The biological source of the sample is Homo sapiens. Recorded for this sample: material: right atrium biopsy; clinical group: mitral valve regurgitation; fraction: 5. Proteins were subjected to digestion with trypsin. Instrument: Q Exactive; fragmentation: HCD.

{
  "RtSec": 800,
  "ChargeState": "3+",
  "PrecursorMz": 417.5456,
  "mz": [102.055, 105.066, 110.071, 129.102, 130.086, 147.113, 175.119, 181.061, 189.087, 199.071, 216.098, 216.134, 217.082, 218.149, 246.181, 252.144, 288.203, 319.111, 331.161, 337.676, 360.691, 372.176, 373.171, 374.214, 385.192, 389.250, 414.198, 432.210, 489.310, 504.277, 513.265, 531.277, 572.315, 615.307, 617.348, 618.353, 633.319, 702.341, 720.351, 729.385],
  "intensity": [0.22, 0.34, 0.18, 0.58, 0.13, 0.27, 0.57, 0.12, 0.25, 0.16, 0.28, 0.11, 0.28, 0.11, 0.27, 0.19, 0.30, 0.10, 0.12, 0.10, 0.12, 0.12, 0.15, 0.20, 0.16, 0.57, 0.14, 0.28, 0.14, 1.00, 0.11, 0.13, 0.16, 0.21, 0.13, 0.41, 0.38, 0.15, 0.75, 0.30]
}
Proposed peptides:
- SKDTVSEDTIR [secure, 99%]
PTMs: none
Monoisotopic mass: 1249.6150 Da
Cleavages seen: 9 of 10
Protein match: Ribosome-recycling factor, mitochondrial (MRRF, Q96E11)
Protein positions: 222-232
Taxon: Homo sapiens
Order not shown by the fragments: S1-K2
Annotated peaks:
* 175.119 = y1
* 288.203 = y2
* 389.250 = y3
* 504.277 = y4
* 633.319 = y5
* 720.351 = y6
* 216.134 = b2
* 331.161 = b3
* 432.210 = b4
* 531.277 = b5
* 615.307 = y5-18
* 702.341 = y6-18
* 414.198 = b4-18
* 513.265 = b5-18
* 189.087 = internal-DT-28
* 199.071 = internal-DT-18
* 217.082 = internal-DT
* 102.055 = imm. E